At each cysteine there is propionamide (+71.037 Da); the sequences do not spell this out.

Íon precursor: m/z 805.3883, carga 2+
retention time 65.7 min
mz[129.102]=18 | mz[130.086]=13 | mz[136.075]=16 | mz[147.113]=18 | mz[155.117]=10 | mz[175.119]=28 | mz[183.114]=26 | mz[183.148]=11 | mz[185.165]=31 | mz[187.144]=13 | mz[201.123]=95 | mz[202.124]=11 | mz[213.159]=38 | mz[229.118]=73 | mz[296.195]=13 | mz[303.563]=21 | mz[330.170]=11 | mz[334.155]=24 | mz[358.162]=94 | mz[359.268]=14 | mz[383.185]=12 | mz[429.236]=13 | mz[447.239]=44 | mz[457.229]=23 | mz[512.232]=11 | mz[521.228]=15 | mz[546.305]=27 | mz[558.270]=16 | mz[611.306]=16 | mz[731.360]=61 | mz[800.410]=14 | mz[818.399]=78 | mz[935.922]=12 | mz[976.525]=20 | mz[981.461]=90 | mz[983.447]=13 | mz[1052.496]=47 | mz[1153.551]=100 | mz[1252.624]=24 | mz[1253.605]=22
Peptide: N[Deamidated]LEVTAYSPLGSSDR - almost certain
PTMs: deamidation on N1
Formula: C68H108N18O27
Monoisotopic mass: 1608.7631 Da
Precursor error: -0.7 ppm
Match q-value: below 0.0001
Protein match: Aldo-keto reductase family 1 member A1 (AKR1A1, Q3ZCJ2)
Organism: Bos taurus
Measured neutral mass: 1608.762 Da
Ion assignments:
y11: 1153.551
a2: 201.123
b3: 358.162
y9: 981.461
y8: 818.399
b2: 229.118
y7: 731.360
y10: 1052.496
y1: 175.119
y12: 1252.624
b4: 457.229
b6-18: 611.306
imm Y: 136.075
b5: 558.270
y5: 521.228
a4: 429.236
a3: 330.170

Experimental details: The sample was sourced from Bos taurus. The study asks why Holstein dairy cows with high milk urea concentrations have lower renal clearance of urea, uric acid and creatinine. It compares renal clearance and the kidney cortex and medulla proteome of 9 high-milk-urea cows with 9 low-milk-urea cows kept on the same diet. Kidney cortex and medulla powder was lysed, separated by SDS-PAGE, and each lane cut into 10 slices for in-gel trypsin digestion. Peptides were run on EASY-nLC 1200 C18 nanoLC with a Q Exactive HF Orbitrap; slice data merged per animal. Sample conditions: strain: German Holstein; material: kidney cortex and medulla; medium: total mixed ration, 15% crude protein. Protease for the digest: trypsin. Spectra from Q Exactive HF.